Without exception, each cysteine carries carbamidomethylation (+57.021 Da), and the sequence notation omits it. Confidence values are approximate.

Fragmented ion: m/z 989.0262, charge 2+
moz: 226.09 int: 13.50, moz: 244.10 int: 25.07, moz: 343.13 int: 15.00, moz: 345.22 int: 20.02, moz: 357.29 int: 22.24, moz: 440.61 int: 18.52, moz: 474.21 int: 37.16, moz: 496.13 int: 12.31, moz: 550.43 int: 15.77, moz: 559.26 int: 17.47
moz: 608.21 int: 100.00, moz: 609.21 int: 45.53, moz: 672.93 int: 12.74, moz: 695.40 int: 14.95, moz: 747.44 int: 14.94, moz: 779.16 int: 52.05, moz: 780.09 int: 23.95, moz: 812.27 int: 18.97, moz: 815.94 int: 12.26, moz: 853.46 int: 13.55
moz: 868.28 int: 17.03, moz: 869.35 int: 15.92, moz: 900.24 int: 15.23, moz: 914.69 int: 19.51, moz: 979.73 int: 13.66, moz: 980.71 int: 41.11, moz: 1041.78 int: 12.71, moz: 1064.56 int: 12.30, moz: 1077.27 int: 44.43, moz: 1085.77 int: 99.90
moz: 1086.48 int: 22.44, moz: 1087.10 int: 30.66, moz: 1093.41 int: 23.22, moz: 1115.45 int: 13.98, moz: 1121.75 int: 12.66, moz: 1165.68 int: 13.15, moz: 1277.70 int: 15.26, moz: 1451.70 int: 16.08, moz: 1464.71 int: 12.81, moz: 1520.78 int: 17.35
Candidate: LQNLAGQHSDVLENLTPK - 90%
Mods: none
Molecular formula: C85H141N25O29
Calculated monoisotopic mass: 1976.0327 Da
Error: +2.6 ppm
Intensity explained: 9%
Bonds covered: 4 of 17
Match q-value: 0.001
Neutral mass: 1976.038 Da
Order taken from the database: L1-H8, S9-D10, V11-L15, P17-K18
Assignments: 244.10 (y2) | 345.22 (y3) | 1115.45 (y10) | 226.09 (y2-H2O) | 1064.56 (b10)

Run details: The sample derives from Arabidopsis thaliana. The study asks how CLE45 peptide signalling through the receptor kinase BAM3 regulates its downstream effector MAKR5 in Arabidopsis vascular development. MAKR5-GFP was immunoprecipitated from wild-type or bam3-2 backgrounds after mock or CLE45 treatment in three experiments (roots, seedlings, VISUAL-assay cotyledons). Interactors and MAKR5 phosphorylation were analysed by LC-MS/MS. The sample: treatment: CLE45 peptide; material: roots; dose: 20 nM; time: 3 h treatment; extract: anti-GFP immunoprecipitate, gel lane 15-250 kDa. The sample was digested using trypsin. The experiment used Orbitrap Fusion as its mass spectrometer. Fragments were measured at unit resolution, so match them within 0.5 m/z.